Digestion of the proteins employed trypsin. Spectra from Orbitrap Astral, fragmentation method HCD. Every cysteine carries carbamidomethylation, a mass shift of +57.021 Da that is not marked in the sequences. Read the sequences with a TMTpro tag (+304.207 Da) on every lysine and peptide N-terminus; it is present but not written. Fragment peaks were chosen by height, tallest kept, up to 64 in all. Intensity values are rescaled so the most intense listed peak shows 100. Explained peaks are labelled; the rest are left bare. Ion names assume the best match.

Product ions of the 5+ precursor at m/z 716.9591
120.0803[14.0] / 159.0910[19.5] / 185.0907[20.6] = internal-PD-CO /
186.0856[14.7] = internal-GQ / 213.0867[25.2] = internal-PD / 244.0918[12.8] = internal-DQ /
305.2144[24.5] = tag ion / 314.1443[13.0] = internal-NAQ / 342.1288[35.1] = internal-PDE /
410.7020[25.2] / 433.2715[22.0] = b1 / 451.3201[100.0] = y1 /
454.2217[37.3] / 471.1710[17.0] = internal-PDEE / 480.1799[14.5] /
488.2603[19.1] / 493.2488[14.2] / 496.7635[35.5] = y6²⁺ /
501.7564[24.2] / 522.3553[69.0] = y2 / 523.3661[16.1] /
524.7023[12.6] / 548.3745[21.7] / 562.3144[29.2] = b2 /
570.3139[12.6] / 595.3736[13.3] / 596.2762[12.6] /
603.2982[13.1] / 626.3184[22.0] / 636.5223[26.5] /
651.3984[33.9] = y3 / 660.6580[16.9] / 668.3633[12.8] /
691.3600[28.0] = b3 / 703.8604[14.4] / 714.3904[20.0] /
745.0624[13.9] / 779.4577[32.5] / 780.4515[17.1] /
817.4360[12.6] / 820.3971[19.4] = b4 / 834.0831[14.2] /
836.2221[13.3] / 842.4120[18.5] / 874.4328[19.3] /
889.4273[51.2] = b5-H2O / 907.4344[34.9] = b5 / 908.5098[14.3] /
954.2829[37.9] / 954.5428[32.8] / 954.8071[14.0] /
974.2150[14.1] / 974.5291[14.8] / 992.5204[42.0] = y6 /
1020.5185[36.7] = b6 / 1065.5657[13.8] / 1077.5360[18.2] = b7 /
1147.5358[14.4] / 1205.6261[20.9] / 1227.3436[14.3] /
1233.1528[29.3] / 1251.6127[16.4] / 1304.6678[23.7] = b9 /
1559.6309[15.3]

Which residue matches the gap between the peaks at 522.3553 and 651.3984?
gap=129.0431; residue=glutamate (E); residue mass=129.0426

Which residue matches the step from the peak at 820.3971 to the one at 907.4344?
Gap of 87.0373 observed, consistent with residue mass 87.0320 for serine (S).

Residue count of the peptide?
27 residues.

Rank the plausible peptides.
QEEESLGQVTDQVEVNAQNSVPDEEAK
ID confidence: high

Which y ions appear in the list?
y1, y2, y3 and y6.